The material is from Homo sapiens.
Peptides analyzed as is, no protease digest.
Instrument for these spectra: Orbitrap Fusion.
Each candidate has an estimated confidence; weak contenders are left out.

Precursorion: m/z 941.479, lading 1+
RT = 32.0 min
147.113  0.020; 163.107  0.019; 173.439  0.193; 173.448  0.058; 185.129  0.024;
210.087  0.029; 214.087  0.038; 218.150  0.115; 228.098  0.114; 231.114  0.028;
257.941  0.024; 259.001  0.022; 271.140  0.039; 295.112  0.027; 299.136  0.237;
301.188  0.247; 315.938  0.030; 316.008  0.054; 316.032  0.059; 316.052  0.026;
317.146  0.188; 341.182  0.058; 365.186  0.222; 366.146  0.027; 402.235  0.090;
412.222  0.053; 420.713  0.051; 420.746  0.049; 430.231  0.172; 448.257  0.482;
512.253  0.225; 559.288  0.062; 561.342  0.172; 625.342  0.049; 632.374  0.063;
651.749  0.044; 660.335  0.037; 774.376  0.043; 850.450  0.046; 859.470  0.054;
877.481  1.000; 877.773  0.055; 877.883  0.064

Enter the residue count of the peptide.
It has 9 residues.

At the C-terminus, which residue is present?
Lysine, symbol K.

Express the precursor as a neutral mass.
The m/z less the proton mass (1.00728), all multiplied by 1, is 940.472 Da.

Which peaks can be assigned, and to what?
y(1) +K 147.11, y(2) +A 218.15, y(3) +M(ox) 365.19, y(4) +F 512.25, y(5) +L 625.34, b(4) 317.15, b(5) +L 430.23, y(3)-CH4SO 301.19, y(4)-CH4SO 448.26, y(5)-CH4SO 561.34, y(6)-CH4SO 632.37, b(4)-H2O 299.14, b(5)-H2O 412.22, b(6)-H2O 559.29, b(7)-CH4SO 660.34, a(5) 402.24, p-CH4SO 877.48, int. FM(ox)A 366.15

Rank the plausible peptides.
ASSALFM(ox)AK (prob. 0.99)

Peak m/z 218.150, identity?
The peak at m/z 218.150 belongs to y(2), i.e. the last 2 residues (AK), charge 1+.

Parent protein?
General transcription factor IIF subunit 1 (GTF2F1, P35269), residues 357 to 365.

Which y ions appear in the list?
y1, y2, y3, y4 and y5.

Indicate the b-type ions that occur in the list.
b4 and b5.